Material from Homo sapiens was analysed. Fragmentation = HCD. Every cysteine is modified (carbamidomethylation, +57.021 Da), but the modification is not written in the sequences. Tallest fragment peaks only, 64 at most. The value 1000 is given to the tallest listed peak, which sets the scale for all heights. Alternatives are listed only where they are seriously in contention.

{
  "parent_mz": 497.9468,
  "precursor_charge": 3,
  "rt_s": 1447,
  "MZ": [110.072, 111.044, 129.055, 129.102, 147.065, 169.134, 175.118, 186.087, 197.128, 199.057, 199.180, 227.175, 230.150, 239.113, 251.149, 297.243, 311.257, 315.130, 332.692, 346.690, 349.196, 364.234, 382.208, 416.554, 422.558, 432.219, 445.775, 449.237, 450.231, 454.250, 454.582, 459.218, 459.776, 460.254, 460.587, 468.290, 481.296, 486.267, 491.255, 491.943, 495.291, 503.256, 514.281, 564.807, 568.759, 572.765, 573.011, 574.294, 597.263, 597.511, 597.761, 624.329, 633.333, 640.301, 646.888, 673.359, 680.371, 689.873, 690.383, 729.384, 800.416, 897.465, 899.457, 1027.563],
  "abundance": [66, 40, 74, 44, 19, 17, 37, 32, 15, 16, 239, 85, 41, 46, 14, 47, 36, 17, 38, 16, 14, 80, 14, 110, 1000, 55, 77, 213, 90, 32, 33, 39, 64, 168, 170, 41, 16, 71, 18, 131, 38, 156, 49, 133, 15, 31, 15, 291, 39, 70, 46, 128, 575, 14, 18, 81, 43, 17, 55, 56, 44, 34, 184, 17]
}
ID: LLHTKPEVAAQER (99%)
Chemical formula: C65H110N20O20
Source protein: Advillin (AVIL, O75366)
Order not shown by the fragments: P6-E7, Q11-E12
Fragment ions:
  110.072 imm H
  175.118 y1
  199.180 a2
  227.175 b2
  230.150 internal-TK
  239.113 internal-HT
  251.149 internal-LH
  364.234 b3
  422.558 y11+++
  432.219 y3
  450.231 y8++
  459.776 b8++
  460.254 y12+++
  460.587 y12+++ isotope
  491.943 p-H2O+++
  495.291 b9++
  503.256 y4
  514.281 y9++
  564.807 y10++
  574.294 y5
  624.329 y11-H2O++
  633.333 y11++
  673.359 y6
  689.873 y12++
  899.457 y8
  1027.563 y9